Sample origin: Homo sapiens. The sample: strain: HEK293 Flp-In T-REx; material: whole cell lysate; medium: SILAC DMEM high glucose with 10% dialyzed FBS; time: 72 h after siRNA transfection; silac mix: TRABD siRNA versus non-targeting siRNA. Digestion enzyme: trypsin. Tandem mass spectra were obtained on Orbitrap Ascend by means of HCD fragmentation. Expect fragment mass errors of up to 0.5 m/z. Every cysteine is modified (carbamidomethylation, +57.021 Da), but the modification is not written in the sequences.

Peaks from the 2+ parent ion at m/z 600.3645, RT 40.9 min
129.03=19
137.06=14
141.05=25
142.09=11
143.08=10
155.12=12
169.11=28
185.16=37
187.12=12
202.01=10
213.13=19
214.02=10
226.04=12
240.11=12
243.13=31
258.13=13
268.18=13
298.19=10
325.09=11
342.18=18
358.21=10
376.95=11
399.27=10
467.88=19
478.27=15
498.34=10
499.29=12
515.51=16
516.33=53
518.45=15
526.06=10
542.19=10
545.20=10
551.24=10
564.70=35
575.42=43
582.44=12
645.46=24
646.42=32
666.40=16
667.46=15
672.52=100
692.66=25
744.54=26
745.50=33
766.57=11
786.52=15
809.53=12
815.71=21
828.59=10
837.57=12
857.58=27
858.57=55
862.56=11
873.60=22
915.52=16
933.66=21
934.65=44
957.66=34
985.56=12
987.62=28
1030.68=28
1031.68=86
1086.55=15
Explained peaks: 155.12 [y1 +K(+8)], 268.18 [y2 +I], 478.27 [y4 +PI], 575.42 [y5 +P], 672.52 [y6 +P], 786.52 [y7 +N], 873.60 [y8 +S], 987.62 [y9 +N], 213.13 [b2 +VL], 915.52 [b9-17], 185.16 [a2]
Top hit: VLNSNPPPIIK(+8)
ID confidence: very high
Modified residues: a heavy SILAC label on K11 | Mass error: -1.7 ppm | Bond coverage: 8 of 10 | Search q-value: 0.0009 | Taxon: Homo sapiens | Precursor neutral mass: 1198.714 Da | Order not fixed by the main ion series: V1-L2, P8-I9